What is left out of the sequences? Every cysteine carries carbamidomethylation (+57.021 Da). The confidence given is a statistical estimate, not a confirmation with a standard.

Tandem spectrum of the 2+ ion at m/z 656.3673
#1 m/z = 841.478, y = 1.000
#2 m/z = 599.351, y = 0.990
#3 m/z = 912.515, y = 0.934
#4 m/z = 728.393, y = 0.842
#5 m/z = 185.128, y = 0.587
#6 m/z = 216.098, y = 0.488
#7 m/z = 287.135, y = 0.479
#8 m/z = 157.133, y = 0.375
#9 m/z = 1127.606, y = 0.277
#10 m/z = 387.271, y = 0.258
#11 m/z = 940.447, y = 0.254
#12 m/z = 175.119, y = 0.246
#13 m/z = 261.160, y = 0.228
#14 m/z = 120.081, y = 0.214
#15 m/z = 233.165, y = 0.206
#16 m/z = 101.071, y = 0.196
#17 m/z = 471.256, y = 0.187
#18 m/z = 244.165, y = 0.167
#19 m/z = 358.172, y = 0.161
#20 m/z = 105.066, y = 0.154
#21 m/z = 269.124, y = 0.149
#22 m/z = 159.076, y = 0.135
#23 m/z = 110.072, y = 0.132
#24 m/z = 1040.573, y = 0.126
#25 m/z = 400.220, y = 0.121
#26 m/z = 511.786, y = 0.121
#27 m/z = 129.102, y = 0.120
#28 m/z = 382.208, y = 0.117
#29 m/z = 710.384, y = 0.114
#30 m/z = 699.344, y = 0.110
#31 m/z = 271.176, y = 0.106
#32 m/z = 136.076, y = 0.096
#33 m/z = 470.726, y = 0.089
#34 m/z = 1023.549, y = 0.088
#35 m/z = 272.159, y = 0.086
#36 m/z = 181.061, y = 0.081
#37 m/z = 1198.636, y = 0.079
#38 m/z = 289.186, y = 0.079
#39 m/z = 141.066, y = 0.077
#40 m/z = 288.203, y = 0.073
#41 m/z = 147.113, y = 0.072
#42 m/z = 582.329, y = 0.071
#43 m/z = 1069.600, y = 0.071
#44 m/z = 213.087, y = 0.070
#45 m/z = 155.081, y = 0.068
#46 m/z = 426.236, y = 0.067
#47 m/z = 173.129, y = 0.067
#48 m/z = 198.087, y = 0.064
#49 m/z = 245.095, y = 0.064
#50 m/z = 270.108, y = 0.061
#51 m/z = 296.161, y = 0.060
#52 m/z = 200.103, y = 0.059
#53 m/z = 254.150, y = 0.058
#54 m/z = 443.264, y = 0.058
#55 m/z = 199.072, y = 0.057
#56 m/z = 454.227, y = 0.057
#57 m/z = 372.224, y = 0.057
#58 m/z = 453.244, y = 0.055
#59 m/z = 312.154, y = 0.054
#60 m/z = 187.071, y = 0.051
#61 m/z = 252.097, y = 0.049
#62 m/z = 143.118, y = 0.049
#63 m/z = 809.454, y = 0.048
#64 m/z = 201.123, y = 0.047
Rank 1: LASQAIEPDVLR
Confidence in the match: 0.99
Chemical formula: C57H98N16O19
Source protein: WD repeat- and FYVE domain-containing protein 4 (WDFY4, Q6ZS81)
Residues: 912-923
Measured neutral mass: 1310.720 Da
Order not shown by the fragments: P8-D9
Explained peaks:
175.12 y1
288.20 y2
387.27 y3
599.35 y5
728.39 y6
841.48 y7
912.52 y8
1040.57 y9
1127.61 y10
1198.64 y11
185.13 b2
272.16 b3
400.22 b4
471.26 b5
271.18 y2-17
582.33 y5-17
710.38 y6-18
1023.55 y9-17
511.79 y9-18^2+
254.15 b3-18
382.21 b4-18
453.24 b5-18
454.23 b5-17
157.13 a2
244.17 a3
372.22 a4
443.26 a5
141.07 internal AS-18
159.08 internal AS
198.09 internal SQ-18
200.10 internal QA
213.09 internal PD
216.10 internal SQ
269.12 internal ASQ-18
287.14 internal ASQ
312.15 internal PDV
358.17 internal ASQA
101.07 immonium Q

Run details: Organism of origin: Homo sapiens. Experimental condition: material: formalin-fixed paraffin-embedded tumor tissue; clinical group: diffuse large B-cell lymphoma; mixed: patient tumor and super-SILAC cell line standard; extract: tryptic peptides, strong anion exchange fractionation. The sample was digested using trypsin. The experiment used HCD for fragmentation.